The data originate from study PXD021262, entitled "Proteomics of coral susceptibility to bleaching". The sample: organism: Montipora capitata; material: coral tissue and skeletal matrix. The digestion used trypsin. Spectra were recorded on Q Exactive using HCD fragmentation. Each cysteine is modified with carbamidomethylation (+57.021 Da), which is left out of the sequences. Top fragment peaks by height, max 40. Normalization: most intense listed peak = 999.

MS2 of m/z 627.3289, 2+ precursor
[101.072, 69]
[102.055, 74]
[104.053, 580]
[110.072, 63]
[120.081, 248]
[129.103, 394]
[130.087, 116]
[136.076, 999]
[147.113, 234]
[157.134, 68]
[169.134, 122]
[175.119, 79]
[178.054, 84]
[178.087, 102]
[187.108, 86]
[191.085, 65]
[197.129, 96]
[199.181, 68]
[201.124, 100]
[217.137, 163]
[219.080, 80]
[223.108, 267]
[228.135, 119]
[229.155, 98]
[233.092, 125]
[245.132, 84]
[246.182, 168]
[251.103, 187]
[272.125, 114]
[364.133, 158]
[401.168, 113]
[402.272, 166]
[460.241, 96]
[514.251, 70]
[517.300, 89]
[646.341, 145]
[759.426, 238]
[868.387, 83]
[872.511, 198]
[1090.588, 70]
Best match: YSMLIEDGVVK
Chance of being right: 99%
Calculated monoisotopic mass: 1252.6373 Da; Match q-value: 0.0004; Order not shown by the fragments: G8-V9
Explained peaks:
[101.072, 69] [?]
[102.055, 74] [Imm-E]
[104.053, 580] [Imm-M]
[110.072, 63] [?]
[120.081, 248] [?]
[129.103, 394] [y1-H2O]
[130.087, 116] [y1-NH3]
[136.076, 999] [Imm-Y]
[147.113, 234] [y1]
[157.134, 68] [?]
[169.134, 122] [?]
[175.119, 79] [?]
[178.054, 84] [?]
[178.087, 102] [?]
[187.108, 86] [?]
[191.085, 65] [internal SM-CO]
[197.129, 96] [?]
[199.181, 68] [?]
[201.124, 100] [?]
[217.137, 163] [internal ML-CO]
[219.080, 80] [internal SM]
[223.108, 267] [a2]
[228.135, 119] [?]
[229.155, 98] [y2-NH3]
[233.092, 125] [b2-H2O]
[245.132, 84] [internal ML]
[246.182, 168] [y2]
[251.103, 187] [b2]
[272.125, 114] [internal DGV]
[364.133, 158] [b3-H2O]
[401.168, 113] [internal EDGV]
[402.272, 166] [y4]
[460.241, 96] [?]
[514.251, 70] [?]
[517.300, 89] [y5]
[646.341, 145] [y6]
[759.426, 238] [y7]
[868.387, 83] [?]
[872.511, 198] [y8]
[1090.588, 70] [y10]